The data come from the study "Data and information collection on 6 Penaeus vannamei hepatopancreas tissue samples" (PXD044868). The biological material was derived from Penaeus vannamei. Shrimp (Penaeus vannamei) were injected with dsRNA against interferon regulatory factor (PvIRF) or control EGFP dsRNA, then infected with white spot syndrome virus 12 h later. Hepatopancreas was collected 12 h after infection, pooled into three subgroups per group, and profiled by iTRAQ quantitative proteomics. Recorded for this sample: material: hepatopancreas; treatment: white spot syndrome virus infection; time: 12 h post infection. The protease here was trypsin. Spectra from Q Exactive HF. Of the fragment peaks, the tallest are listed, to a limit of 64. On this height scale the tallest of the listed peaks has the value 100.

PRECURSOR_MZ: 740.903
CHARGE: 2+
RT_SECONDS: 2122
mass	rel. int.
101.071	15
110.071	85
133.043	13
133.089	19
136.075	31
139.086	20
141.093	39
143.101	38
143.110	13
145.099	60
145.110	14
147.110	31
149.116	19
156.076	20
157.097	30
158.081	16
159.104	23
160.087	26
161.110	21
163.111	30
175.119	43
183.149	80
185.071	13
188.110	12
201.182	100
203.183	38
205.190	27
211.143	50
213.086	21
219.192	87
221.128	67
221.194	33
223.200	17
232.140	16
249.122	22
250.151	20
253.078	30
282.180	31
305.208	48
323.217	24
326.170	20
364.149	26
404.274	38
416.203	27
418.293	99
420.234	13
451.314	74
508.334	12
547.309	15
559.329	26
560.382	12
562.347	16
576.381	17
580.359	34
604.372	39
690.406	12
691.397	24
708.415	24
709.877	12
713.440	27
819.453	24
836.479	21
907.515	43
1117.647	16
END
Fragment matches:
451.31 → y1
580.36 → y2
708.42 → y3
836.48 → y4
907.52 → y5
1117.65 → y7
559.33 → y7++
249.12 → b2
364.15 → b3
562.35 → y2-H2O
690.41 → y3-H2O
691.40 → y3-NH3
819.45 → y4-NH3
221.13 → a2
282.18 → int(PLA)
326.17 → int(DPL)
101.07 → immonium Q
Leading candidate: TFDPLAQQEK[iTRAQ8plex]
Estimated probability: 0.99
Mods: an iTRAQ 8-plex tag on K10; Chemical formula: C59[13C]7H105N16[15N]O21; Cleavages seen: 7 of 9; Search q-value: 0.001; Protein: Cleavage and polyadenylation specificity factor subunit 1 (C7M84_002793, A0A423TPW5); Residues whose order the peaks leave open: T1-F2, P4-L5